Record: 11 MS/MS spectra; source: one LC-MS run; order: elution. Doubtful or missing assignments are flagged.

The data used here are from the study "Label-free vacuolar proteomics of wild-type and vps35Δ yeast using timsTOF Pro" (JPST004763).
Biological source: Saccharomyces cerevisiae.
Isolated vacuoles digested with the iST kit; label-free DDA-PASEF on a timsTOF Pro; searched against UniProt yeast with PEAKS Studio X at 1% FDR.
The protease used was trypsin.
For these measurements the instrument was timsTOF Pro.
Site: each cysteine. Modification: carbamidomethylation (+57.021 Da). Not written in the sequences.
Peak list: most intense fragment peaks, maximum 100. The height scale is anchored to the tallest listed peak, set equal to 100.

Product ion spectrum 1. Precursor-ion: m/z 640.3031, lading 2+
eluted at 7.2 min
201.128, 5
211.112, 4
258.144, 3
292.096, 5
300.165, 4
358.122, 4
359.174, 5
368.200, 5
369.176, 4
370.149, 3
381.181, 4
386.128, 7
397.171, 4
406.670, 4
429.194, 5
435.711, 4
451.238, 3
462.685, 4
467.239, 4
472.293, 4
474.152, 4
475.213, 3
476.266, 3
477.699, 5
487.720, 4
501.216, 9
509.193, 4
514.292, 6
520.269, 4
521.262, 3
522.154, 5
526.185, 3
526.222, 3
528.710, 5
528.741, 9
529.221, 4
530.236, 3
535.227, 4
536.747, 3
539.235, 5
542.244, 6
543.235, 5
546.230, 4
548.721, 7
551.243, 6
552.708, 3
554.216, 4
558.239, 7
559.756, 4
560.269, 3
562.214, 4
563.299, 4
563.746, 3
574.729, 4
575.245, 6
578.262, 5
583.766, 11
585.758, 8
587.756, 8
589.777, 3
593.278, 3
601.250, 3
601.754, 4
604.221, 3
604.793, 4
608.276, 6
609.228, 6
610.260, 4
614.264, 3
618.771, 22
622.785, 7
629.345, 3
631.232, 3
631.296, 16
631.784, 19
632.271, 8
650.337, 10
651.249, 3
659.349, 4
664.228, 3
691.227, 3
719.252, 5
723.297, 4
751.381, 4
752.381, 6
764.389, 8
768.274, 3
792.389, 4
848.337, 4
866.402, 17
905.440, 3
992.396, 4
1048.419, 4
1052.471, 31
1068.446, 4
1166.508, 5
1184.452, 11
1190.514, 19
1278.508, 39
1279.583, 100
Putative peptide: LNGEDTSSTVEK
Confidence: confident, 99%
Order taken from the database: G3-E4, T9-K12
Fragment assignments: 1279.583 -> prec | 1052.471 -> y(10) | 631.784 -> prec-NH3++ | 866.402 -> y(8) | 631.296 -> prec-H2O++ | 583.766 -> y(11)++ | 650.337 -> y(6) | 575.245 -> y(11)-NH3++ | 1166.508 -> y(11) | 211.112 -> b(2)-NH3 | 751.381 -> y(7) | 397.171 -> b(4)-NH3 | 529.221 -> b(5) | 563.299 -> y(5) | 476.266 -> y(4) | 258.144 -> y(2)-H2O

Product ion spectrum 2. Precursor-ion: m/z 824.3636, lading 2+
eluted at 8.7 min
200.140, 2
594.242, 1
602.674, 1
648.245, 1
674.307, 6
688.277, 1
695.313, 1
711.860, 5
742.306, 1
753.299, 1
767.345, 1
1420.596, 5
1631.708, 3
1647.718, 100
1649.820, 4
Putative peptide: NITDYETHPDNSNK
Confidence: possible, 60%
Lower-ranked matches: other [possible, 40%]
Fragment assignments: 1647.718 -> prec | 674.307 -> y(6) | 1420.596 -> y(12) | 200.140 -> a(2) | 594.242 -> y(10)-NH3++ | 767.345 -> y(13)++ | 742.306 -> b(13)-H2O++

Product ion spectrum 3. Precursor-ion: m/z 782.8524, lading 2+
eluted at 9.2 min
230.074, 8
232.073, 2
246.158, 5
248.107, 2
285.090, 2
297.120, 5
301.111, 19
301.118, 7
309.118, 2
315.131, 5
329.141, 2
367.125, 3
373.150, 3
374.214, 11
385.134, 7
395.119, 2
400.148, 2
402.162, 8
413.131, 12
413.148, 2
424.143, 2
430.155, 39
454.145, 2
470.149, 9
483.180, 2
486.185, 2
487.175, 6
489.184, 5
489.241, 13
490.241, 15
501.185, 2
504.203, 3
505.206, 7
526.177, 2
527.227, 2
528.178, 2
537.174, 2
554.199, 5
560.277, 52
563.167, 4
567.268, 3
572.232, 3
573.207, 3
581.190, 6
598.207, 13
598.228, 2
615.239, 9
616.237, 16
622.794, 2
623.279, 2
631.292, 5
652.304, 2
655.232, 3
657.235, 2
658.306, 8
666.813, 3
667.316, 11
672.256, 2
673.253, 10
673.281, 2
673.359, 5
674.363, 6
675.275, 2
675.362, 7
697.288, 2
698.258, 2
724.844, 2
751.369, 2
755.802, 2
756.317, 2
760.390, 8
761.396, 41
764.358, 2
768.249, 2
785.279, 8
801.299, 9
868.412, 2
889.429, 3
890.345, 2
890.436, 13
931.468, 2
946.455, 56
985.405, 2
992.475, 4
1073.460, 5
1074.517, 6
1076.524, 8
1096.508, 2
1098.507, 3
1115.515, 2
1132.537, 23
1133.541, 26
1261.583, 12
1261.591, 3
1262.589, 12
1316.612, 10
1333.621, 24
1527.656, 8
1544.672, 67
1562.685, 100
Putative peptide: QEADEPGSVEYNAR
Confidence: probable, 90%
Order taken from the database: Q1-A3, D4-E5, P6-S8, E10-N12, A13-R14
Fragment assignments: 246.158 -> y(2) | 992.475 -> y(9) | 573.207 -> b(5) | 652.304 -> y(5) | 751.369 -> y(6) | 329.141 -> b(3)

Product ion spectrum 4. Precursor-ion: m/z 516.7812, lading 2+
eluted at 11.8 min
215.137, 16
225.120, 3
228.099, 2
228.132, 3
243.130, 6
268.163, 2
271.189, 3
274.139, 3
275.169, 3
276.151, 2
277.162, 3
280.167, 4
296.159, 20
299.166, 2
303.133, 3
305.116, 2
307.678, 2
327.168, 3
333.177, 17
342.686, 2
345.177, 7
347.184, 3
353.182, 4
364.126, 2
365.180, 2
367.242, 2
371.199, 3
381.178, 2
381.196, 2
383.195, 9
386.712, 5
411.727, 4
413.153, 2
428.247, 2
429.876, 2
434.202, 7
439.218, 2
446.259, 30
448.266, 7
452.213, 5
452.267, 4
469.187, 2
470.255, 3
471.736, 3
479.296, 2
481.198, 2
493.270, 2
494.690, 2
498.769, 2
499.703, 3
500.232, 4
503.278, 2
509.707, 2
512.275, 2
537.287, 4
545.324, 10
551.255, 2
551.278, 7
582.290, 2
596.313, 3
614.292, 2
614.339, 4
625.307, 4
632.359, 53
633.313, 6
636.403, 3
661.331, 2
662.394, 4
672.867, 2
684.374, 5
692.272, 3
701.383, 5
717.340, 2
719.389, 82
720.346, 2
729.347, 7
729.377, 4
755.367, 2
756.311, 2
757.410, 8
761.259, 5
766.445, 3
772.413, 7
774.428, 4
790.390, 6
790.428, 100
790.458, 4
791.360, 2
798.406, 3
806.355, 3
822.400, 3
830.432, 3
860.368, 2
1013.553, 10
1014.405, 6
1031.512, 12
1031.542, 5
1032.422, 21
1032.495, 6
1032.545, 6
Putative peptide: EIASSVIGEK
Confidence: confident, 99%
Order taken from the database: E9-K10
Fragment assignments: 790.428 -> y(8) | 719.389 -> y(7) | 632.359 -> y(6) | 446.259 -> y(4) | 296.159 -> b(3)-H2O | 333.177 -> y(3) | 215.137 -> a(2) | 545.324 -> y(5) | 383.195 -> b(4)-H2O | 757.410 -> b(8) | 345.177 -> int ASSV | 772.413 -> y(8)-H2O | 243.130 -> b(2) | 701.383 -> y(7)-H2O | 386.712 -> y(8)-H2O++ | 614.339 -> y(6)-H2O | 452.267 -> y(9)++ | 274.139 -> int SSV | 225.120 -> b(2)-H2O | 276.151 -> y(2) | 428.247 -> y(4)-H2O | 307.678 -> y(6)-H2O++

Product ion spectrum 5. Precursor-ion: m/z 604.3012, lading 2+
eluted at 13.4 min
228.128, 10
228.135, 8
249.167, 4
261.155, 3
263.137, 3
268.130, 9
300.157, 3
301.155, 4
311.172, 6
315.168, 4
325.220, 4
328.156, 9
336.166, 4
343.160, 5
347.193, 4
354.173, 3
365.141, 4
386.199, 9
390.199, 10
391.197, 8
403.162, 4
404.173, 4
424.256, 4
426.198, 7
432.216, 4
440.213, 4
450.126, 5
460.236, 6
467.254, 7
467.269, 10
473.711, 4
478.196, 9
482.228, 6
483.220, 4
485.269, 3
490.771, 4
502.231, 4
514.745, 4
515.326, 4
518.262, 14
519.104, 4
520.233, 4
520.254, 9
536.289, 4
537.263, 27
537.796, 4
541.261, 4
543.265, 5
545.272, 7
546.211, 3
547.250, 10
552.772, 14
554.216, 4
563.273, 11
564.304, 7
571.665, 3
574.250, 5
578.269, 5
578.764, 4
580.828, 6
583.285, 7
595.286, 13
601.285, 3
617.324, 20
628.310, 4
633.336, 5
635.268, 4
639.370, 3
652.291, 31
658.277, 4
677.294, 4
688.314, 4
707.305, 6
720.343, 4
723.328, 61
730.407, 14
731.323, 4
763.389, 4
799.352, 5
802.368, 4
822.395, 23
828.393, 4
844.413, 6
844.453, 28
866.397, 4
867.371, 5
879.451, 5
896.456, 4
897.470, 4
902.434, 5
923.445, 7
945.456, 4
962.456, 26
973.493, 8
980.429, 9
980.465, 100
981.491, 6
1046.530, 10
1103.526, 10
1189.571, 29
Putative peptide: NIGTVADFNEK
Confidence: confident, 99%
Order taken from the database: N1-I2, N9-K11
Fragment assignments: 980.465 -> y(9) | 723.328 -> y(6) | 652.291 -> y(5) | 537.263 -> y(4) | 962.456 -> y(9)-H2O | 822.395 -> y(7) | 390.199 -> y(3) | 386.199 -> b(4) | 268.130 -> b(3)-NH3 | 228.135 -> b(2) | 923.445 -> y(8) | 467.254 -> b(5)-H2O | 482.228 -> y(9)-NH3++ | 520.233 -> y(4)-NH3 | 635.268 -> y(5)-NH3 | 485.269 -> b(5)

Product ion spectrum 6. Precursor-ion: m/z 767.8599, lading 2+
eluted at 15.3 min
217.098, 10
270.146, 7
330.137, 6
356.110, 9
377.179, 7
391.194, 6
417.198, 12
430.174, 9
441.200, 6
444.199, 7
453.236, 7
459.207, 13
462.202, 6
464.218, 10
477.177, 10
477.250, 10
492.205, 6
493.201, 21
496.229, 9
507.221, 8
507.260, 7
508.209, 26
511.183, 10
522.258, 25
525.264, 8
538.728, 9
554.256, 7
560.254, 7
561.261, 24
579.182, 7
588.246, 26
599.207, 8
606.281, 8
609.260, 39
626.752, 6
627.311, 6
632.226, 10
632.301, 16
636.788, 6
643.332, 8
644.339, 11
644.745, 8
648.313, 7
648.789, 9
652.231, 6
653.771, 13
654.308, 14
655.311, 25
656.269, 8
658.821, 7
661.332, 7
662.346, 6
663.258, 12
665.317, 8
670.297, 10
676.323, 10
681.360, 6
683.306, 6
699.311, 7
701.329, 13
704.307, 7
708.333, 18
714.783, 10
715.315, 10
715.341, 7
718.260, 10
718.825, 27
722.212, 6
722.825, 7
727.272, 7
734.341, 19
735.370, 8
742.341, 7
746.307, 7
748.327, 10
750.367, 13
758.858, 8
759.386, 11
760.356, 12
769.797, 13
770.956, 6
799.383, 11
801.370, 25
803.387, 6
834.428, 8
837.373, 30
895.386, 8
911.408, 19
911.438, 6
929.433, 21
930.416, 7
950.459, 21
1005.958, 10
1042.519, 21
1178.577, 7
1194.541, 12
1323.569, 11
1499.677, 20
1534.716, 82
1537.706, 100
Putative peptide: SQNYLQFENTYK
Confidence: probable, 90%
Order taken from the database: S1-N3, N9-K12
Fragment assignments: 1534.716 -> prec | 801.370 -> y(6) | 493.201 -> b(4) | 929.433 -> y(7) | 1042.519 -> y(8) | 734.341 -> b(6) | 654.308 -> y(5) | 525.264 -> y(4) | 606.281 -> b(5) | 758.858 -> prec-H2O++ | 715.341 -> y(11)-H2O++ | 507.260 -> y(4)-H2O | 911.438 -> y(7)-H2O | 330.137 -> b(3)

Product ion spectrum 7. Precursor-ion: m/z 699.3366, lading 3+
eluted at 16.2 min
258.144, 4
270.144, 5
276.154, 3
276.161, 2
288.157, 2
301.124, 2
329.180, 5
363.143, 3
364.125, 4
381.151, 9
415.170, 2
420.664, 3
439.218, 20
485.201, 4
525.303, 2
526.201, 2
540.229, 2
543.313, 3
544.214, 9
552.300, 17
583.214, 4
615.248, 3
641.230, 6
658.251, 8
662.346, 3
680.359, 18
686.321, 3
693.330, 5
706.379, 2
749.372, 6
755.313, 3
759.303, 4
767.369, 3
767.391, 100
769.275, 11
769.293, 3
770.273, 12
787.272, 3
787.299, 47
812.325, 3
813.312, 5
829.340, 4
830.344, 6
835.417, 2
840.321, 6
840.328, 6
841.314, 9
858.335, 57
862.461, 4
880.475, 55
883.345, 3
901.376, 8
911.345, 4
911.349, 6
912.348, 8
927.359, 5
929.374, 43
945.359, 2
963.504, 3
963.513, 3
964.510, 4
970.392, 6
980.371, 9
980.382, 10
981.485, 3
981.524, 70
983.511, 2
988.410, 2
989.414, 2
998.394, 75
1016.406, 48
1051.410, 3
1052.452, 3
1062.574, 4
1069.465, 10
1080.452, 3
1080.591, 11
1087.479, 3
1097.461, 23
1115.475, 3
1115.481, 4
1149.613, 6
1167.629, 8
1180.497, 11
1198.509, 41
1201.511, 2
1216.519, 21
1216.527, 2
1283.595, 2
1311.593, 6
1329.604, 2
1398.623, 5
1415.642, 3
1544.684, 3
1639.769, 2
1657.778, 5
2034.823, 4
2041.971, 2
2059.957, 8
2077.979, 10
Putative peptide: QDHYGGEAASVTLSQLYEK
Confidence: confident, 99%
Order taken from the database: Q1-H3, E18-K19
Fragment assignments: 767.391 -> y(6) | 998.394 -> b(10)-H2O | 981.524 -> y(8) | 858.335 -> b(8) | 880.475 -> y(7) | 1016.406 -> b(10) | 787.299 -> b(7) | 929.374 -> b(9) | 1198.509 -> b(12)-H2O | 1097.461 -> b(11)-H2O | 1216.519 -> b(12) | 439.218 -> y(3) | 680.359 -> y(5) | 552.300 -> y(4) | 770.273 -> b(7)-NH3 | 1080.591 -> y(9) | 381.151 -> b(3) | 544.214 -> b(4) | 841.314 -> b(8)-NH3 | 1167.629 -> y(10) | 912.348 -> b(9)-NH3 | 658.251 -> b(6) | 901.376 -> a(9) | 1311.593 -> b(13)-H2O | 840.328 -> b(8)-H2O | 641.230 -> b(6)-NH3 | 1149.613 -> y(10)-H2O | 830.344 -> a(8) | 329.180 -> int LSQ | 693.330 -> prec-H2O+++ | 1398.623 -> b(14)-H2O | 270.144 -> int SVT-H2O | 1657.778 -> b(16) | 759.303 -> a(7) | 862.461 -> y(7)-H2O | 258.144 -> y(2)-H2O | 364.125 -> b(3)-NH3 | 1062.574 -> y(9)-H2O | 963.513 -> y(8)-H2O | 1087.479 -> a(11) | 769.293 -> b(7)-H2O | 1115.475 -> b(11) | 662.346 -> y(5)-H2O | 363.143 -> b(3)-H2O | 276.154 -> y(2) | 420.664 -> b(8)-H2O++ | 1544.684 -> b(15) | 1329.604 -> b(13) | 415.170 -> int HYGG | 988.410 -> a(10) | 989.414 -> a(10) isotope | 526.201 -> b(4)-H2O | 301.124 -> b(5)++ | 1639.769 -> b(16)-H2O | 288.157 -> int SVT

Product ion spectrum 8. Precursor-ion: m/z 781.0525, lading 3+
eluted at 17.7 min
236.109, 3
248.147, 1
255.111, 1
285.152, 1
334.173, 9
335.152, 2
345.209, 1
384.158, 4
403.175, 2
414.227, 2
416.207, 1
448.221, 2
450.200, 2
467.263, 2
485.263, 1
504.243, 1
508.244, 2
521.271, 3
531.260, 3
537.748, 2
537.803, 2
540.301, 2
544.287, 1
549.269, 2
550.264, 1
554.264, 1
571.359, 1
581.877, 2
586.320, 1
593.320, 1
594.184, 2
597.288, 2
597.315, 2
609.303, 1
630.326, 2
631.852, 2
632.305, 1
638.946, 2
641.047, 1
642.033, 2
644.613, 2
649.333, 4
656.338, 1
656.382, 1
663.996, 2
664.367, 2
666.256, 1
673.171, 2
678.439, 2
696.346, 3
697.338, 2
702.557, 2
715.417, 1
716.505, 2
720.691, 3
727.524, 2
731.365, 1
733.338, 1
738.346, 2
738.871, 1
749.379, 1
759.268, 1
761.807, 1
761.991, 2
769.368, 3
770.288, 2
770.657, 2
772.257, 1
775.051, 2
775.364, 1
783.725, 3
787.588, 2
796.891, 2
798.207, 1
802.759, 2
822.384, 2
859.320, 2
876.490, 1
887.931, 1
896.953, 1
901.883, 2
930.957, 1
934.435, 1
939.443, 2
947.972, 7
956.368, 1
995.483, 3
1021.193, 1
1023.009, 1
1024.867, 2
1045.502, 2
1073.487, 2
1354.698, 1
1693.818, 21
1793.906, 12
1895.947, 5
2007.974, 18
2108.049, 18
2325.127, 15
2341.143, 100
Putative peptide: YAVNTVTTTGIFHNGPDFASTK
Confidence: probable, 90%
Order taken from the database: Y1-V3, T8-F12, H13-N14, G15-K22
Fragment assignments: 2341.143 -> prec | 1693.818 -> y(16) | 2007.974 -> y(19) | 334.173 -> b(3) | 531.260 -> b(5)-H2O | 521.271 -> a(5) | 995.483 -> b(19)-NH3++ | 822.384 -> y(8) | 1073.487 -> y(10) | 775.051 -> prec-H2O+++ | 448.221 -> b(4) | 796.891 -> y(15)++ | 630.326 -> b(6)-H2O | 1045.502 -> y(20)-NH3++ | 549.269 -> b(5) | 775.364 -> prec-NH3+++ | 934.435 -> b(9)-NH3 | 896.953 -> y(17)++ | 749.379 -> b(7) | 887.931 -> y(17)-H2O++ | 731.365 -> b(7)-H2O

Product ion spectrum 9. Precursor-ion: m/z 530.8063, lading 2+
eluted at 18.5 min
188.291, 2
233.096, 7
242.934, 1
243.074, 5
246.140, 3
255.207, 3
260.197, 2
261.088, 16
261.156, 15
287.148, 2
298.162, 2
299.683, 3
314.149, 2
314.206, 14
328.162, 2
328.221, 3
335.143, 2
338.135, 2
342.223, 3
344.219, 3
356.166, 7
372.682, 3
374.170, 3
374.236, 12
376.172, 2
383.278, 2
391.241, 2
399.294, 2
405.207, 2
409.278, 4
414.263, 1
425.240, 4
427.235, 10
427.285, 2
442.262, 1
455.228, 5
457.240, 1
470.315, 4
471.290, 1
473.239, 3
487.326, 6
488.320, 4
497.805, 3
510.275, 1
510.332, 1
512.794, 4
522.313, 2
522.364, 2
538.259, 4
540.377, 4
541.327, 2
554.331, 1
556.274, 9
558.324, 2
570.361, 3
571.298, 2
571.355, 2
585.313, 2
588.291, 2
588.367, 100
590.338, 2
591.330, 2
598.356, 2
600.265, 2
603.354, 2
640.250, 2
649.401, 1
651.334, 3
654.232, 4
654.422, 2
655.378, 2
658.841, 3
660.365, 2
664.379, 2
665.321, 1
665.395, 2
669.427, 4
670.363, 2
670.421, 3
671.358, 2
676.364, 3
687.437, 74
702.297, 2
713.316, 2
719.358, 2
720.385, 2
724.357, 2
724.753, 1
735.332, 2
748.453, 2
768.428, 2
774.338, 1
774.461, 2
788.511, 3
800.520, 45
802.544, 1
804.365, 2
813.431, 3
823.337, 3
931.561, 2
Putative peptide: EMLVTLINK
Confidence: confident, 99%
Order taken from the database: N8-K9
Fragment assignments: 588.367 -> y(5) | 687.437 -> y(6) | 800.520 -> y(7) | 261.088 -> b(2) | 261.156 -> y(2) | 314.206 -> int LVT | 374.236 -> y(3) | 556.274 -> b(5)-H2O | 233.096 -> a(2) | 356.166 -> b(3)-H2O | 487.326 -> y(4) | 455.228 -> b(4)-H2O | 243.074 -> b(2)-H2O | 669.427 -> y(6)-H2O | 328.221 -> int TLI | 473.239 -> b(4) | 344.219 -> y(6)++ | 570.361 -> y(5)-H2O | 374.170 -> b(3) | 931.561 -> y(8) | 427.285 -> int LVTL | 442.262 -> int TLIN

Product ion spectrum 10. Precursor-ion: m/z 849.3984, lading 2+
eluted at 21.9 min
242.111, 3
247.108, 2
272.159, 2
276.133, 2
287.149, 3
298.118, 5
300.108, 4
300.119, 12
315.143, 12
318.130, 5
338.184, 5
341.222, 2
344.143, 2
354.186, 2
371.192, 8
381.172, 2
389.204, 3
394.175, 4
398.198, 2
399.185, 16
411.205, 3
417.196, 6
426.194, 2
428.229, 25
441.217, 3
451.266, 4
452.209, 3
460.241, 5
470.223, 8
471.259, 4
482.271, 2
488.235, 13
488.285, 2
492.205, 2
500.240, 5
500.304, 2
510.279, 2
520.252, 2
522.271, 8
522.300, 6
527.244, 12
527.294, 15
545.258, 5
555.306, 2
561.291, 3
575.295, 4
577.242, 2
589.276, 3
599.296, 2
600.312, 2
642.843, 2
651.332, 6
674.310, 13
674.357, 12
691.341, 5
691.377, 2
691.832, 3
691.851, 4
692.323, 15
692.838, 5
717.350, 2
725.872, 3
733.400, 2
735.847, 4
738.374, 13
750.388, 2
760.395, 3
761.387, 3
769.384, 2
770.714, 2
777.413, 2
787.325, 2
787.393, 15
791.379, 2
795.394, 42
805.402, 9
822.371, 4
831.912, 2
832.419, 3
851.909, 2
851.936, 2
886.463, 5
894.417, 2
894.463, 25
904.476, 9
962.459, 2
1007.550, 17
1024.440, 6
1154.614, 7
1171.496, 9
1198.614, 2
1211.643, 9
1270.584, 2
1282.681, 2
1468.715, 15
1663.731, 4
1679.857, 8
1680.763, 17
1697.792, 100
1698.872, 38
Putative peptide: WQLVFSDEFNAEGR
Confidence: probable, 90%
Order taken from the database: W1-Q2, E8-R14
Fragment assignments: 1697.792 -> prec | 428.229 -> b(3) | 527.294 -> b(4) | 692.323 -> y(12)++ | 315.143 -> b(2) | 674.357 -> b(5) | 1171.496 -> y(10) | 1024.440 -> y(9) | 298.118 -> b(2)-NH3 | 822.371 -> y(7) | 411.205 -> b(3)-NH3 | 287.149 -> a(2) | 761.387 -> b(6) | 1270.584 -> y(11) | 733.400 -> a(6) | 577.242 -> y(10)-H2O++ | 510.279 -> b(4)-NH3
Likely interfering peptide: ESTVAGFLVGSEALYR, 2+, precursor 849.94. Ions: 318.130 -> b(3) | 417.196 -> b(4) | 451.266 -> y(3) | 488.235 -> b(5) | 522.300 -> y(4) | 738.374 -> y(6) | 795.394 -> y(7) | 805.402 -> b(8) | 894.463 -> y(8) | 904.476 -> b(9) | 1007.550 -> y(9) | 1154.614 -> y(10) | 1211.643 -> y(11)

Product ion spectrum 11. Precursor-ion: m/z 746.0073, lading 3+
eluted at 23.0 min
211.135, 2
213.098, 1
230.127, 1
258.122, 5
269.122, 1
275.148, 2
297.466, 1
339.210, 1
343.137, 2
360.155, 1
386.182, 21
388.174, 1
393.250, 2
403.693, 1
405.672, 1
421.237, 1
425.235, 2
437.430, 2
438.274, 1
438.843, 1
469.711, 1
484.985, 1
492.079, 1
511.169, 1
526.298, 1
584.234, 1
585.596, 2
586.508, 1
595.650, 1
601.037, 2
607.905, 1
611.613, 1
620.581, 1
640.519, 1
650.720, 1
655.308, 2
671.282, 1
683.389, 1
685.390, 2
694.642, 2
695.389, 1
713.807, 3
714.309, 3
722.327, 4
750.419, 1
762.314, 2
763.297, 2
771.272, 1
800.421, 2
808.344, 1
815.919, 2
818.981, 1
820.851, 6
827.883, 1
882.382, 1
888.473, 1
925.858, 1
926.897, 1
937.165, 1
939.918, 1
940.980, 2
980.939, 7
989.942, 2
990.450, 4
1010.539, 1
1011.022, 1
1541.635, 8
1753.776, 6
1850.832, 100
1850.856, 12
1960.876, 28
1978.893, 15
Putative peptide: AWQPLVDFIDDQHDSYMR
Confidence: probable, 90%
Order taken from the database: F8-Q12, D14-R18
Fragment assignments: 1850.832 -> y(15) | 1960.876 -> y(16)-H2O | 386.182 -> b(3) | 1978.893 -> y(16) | 1541.635 -> y(12) | 980.939 -> y(16)-H2O++ | 1753.776 -> y(14) | 820.851 -> y(13)++ | 258.122 -> b(2) | 990.450 -> y(16)++ isotope | 722.327 -> y(17)+++ | 714.309 -> y(11)++ isotope | 713.807 -> y(11)++ | 989.942 -> y(16)++ | 762.314 -> y(12)-H2O++ | 685.390 -> int PLVDFI | 230.127 -> a(2) | 808.344 -> y(6) | 695.389 -> b(6) | 438.274 -> int QPLV | 671.282 -> y(5)